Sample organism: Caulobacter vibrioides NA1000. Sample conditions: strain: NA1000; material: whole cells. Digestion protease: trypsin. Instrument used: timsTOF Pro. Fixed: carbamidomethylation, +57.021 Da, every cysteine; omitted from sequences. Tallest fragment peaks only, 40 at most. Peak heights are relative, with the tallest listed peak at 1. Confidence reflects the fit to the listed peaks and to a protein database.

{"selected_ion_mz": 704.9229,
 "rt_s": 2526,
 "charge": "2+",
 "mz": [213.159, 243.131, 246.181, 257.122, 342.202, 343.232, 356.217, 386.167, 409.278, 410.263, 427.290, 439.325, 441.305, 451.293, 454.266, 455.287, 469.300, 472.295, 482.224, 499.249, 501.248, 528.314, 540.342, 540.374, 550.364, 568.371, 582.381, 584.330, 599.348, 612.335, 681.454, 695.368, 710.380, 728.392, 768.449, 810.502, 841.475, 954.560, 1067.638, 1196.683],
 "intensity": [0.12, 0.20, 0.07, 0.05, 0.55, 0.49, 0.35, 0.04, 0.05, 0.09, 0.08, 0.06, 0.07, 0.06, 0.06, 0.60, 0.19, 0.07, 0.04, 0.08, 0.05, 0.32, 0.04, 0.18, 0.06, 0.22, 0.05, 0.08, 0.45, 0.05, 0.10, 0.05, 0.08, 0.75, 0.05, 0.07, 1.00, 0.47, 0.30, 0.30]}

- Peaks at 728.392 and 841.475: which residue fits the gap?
  A difference of 113.083 is observed; it matches leucine or isoleucine (L/I), residue mass 113.084.

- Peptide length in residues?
  Residue count: 13.

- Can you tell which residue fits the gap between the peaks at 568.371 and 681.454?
  A residue mass of 113.084, that of leucine or isoleucine (L/I), matches the observed gap of 113.083.

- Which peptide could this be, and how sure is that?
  {"VLELLLEAGQPVK": 0.99}

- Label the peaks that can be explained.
  213.159: b2, 246.181: y2, 257.122: internal AGQ, 342.202: b3, 343.232: y3, 356.217: internal LEL, 386.167: internal EAGQ, 427.290: a4, 454.266: y4-NH3, 455.287: b4, 469.300: internal LELL, 528.314: y5, 540.374: a5, 550.364: b5-H2O, 568.371: b5, 599.348: y6, 681.454: b6, 710.380: y7-H2O, 728.392: y7, 810.502: b7, 841.475: y8, 954.560: y9, 1067.638: y10, 1196.683: y11

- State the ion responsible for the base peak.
  At m/z 841.475: y8, corresponding to the last 8 residues (LEAGQPVK), charge 1+.

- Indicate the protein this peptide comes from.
  Zinc uptake regulation protein (CCNA_00362, A0A0H3C4D3), residues 46 to 58.